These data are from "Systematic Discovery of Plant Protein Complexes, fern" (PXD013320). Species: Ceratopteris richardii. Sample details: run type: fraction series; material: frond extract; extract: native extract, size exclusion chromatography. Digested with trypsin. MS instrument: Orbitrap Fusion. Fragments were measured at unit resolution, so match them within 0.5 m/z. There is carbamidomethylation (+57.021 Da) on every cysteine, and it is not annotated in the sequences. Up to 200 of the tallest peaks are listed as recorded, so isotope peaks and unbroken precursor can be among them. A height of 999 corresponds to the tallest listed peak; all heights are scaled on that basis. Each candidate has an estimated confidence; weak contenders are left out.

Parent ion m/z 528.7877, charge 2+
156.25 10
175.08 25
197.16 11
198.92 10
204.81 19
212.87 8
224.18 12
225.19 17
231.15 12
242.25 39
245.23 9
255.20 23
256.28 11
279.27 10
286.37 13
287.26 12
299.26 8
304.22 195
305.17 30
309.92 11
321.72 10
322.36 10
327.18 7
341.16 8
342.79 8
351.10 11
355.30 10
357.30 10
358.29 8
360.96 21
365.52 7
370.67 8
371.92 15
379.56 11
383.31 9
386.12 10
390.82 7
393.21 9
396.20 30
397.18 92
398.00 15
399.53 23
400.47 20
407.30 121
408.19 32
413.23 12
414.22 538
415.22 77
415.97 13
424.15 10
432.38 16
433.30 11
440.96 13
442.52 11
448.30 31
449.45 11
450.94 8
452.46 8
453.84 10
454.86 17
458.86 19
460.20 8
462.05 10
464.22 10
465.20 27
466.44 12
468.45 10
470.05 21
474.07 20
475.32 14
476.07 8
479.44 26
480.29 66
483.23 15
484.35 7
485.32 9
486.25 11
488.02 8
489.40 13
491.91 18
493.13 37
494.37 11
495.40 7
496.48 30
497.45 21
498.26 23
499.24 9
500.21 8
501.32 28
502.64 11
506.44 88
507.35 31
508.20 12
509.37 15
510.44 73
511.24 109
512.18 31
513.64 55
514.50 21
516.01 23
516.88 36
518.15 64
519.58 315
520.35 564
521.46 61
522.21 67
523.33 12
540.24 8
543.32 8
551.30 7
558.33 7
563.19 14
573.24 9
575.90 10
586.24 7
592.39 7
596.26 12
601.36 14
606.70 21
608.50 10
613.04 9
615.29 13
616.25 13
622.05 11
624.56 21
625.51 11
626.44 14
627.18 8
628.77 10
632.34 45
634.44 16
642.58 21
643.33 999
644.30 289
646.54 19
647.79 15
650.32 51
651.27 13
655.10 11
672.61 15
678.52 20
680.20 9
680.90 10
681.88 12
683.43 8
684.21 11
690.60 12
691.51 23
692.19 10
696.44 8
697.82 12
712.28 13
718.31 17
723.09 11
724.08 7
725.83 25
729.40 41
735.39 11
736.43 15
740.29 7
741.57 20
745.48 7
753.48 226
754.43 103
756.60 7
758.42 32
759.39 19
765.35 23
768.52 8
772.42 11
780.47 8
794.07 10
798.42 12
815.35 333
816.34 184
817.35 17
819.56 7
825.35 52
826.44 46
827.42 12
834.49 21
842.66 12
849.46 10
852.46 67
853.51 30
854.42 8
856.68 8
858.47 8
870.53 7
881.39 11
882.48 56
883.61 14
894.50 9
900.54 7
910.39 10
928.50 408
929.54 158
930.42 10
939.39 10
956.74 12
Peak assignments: 175.08 y1 | 304.22 y2 | 643.33 y5 | 758.42 y6 | 815.35 y7 | 928.50 y8 | 242.25 b2 | 414.22 b4 | 511.24 b5 | 753.48 b7 | 882.48 b8 | 396.20 b4-H2O | 397.18 b4-NH3 | 519.58 p-H2O(2+) | 398.00 b4-NH3+i | 512.18 b5+i | 644.30 y5+i | 754.43 b7+i | 759.39 y6+i | 816.34 y7+i | 883.61 b8+i | 929.54 y8+i
Putative peptide: KLGDPIEER
Estimated probability: 0.99
Lower-ranked matches: n/a
Modifications: none; Formula: C45H77N13O16; Calculated monoisotopic mass: 1055.5611 Da; Mass error: -0.3 ppm; Bond coverage: 7 of 8